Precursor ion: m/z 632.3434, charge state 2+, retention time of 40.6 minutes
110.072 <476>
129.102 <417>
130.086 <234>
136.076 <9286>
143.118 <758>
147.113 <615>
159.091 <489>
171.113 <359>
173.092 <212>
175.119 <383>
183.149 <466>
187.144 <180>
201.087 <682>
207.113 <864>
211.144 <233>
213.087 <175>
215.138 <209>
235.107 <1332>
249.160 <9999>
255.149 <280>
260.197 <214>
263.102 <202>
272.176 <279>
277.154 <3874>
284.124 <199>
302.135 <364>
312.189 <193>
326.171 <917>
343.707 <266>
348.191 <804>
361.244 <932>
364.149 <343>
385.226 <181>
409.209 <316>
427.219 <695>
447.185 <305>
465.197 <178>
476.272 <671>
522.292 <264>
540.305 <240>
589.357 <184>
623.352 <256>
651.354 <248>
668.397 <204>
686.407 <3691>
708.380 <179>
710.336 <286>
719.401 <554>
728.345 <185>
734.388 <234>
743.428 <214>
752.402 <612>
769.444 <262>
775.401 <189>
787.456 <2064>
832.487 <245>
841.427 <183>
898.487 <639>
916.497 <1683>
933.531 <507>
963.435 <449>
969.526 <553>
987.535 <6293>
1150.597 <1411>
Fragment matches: y1-H2O = 129.102, y1-NH3 = 130.086, imm Y = 136.076, y1 = 147.113, int AE-CO = 173.092, int PL-CO = 183.149, int TL-CO = 187.144, int AE = 201.087, int YA-CO = 207.113, int PL = 211.144, int TL = 215.138, int YA = 235.107, a2 = 249.160, y2 = 260.197, b2 = 277.154, int AET-H2O = 284.124, int AET = 302.135, int TPL = 312.189, int PLD = 326.171, y6²⁺ = 343.707, b3 = 348.191, y3 = 361.244, int YAE = 364.149, y7-H2O²⁺ = 385.226, int TPLD = 427.219, int YAET = 465.197, y4 = 476.272, int PLDTL = 540.305, y5 = 589.357, y6-H2O = 668.397, y6 = 686.407, y7-H2O = 769.444, y7 = 787.456, y8-H2O = 898.487, y8 = 916.497, y9-H2O = 969.526, y9 = 987.535, y10 = 1150.597
Assignment: IYAETPLDTLK (near certain)
Theoretical neutral mass: 1262.6758 Da | Share of listed intensity explained: 86% | Cleavages seen: 10 of 10 | Protein: Zinc metalloprotease (CCNA_03619, A0A0H3CCN8) | Species: Caulobacter vibrioides | Precursor neutral mass: 1262.672 Da | Order not shown by the fragments: none

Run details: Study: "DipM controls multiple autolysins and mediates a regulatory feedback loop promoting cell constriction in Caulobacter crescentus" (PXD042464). Organism of origin: Caulobacter vibrioides. Conditions of this sample: strain: NA1000 derivative; material: cells; extract: anti-FLAG co-immunoprecipitation after formaldehyde crosslinking. Digestion of the proteins employed trypsin. The instrument was Q Exactive Plus, and the fragmentation method was HCD.